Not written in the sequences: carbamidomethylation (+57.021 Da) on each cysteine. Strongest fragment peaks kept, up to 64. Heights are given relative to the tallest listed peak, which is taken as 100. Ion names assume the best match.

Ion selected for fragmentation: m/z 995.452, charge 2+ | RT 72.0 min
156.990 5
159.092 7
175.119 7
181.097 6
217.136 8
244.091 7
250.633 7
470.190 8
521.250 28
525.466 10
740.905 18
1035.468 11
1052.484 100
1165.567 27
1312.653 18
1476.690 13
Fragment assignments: 175.119: y1; 244.091: int QD; 521.250: y4; 1035.468: b9; 1052.484: y9; 1165.567: y10
Ranking:
1) AAQDEYFLPFTADQMSR	90%
Mods: none
Theoretical neutral mass: 1988.8938 Da
Backbone bonds with an ion: 5 of 16
Organism: Madurella mycetomatis
Measured neutral mass: 1988.889 Da
Residues the ladder does not order: A1-F7, F10-D13, Q14-S16

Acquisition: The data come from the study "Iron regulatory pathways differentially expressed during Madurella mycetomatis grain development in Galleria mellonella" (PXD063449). Sample from Madurella mycetomatis. The proteins had been digested by trypsin. Instrument: Q Exactive (fragmentation by HCD).